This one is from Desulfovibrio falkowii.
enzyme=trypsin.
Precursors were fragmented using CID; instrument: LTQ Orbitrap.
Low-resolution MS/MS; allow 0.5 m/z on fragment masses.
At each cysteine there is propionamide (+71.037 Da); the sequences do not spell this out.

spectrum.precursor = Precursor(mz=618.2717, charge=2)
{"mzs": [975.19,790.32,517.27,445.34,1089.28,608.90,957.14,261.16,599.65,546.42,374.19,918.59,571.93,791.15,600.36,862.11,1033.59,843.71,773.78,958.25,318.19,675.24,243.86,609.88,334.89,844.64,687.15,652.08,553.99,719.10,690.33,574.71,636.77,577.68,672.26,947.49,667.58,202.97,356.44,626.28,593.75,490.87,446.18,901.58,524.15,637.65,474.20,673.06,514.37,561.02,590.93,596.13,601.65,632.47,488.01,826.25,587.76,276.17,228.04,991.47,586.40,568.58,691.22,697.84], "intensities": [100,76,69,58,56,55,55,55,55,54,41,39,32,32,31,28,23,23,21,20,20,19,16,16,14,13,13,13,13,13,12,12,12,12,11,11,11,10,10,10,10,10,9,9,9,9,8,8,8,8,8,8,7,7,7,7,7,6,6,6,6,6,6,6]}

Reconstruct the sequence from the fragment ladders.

Precursor neutral mass is 1234.529 Da (m/z 618.2717, charge state 2+).

Series: y; read from: C-terminus; start: water plus a proton (19.018):
y2 261.16: +242.14 = a gap that could be E + L/I, or K/Q + N
y3 374.19: +113.03 = L/I
y4 445.34: +71.15 = A
y5 546.42: +101.08 = T
y6 675.24: +128.82 = E
y7 790.32: +115.08 = D
y8 918.59: +128.27 = K/Q
y9 1033.59: +115.00 = D
MH+ exceeds the last y ion by 201.95, corresponding to a gap that could be A + M, or D + S, or T + T

For the b series, read from the N-terminus and start from a proton (1.007):
b2 202.97: +201.96 = a gap that could be A + M, or D + S, or T + T
b3 318.19: +115.22 = D
b5 561.02: +242.83 = a gap that could be D + K/Q, or E + N, or G + W, or R + S
b6 690.33: +129.31 = E
b8 862.11: +171.78 = a gap that could be A + T, or D + G
b9 975.19: +113.08 = L/I
b10 1089.28: +114.09 = N
Delta mass, final b ion to full peptide (MH+ minus water): 128.25 = K/Q

These steps get as far as (201.96 Da)D(K/Q)DETALN(K/Q), leaving the gaps open. L is written for L/I.

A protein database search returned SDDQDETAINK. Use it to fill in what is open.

201.96: SD, 202.059 by calculation
Whole peptide: calculated 1234.531 Da, measured 1234.529.

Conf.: 99%
Ion assignments:
| m/z | ion |
|---|---|
| 202.97 | b2 |
| 261.16 | y2 |
| 318.19 | b3 |
| 374.19 | y3 |
| 445.34 | y4 |
| 517.27 | y9++ |
| 546.42 | y5 |
| 561.02 | b5 |
| 574.71 | y10++ |
| 608.90 | prec-H2O++ |
| 672.26 | b6-H2O |
| 675.24 | y6 |
| 690.33 | b6 |
| 691.22 | b6 isotope |
| 790.32 | y7 |
| 862.11 | b8 |
| 918.59 | y8 |
| 975.19 | b9 |
| 1033.59 | y9 |
| 1089.28 | b10 |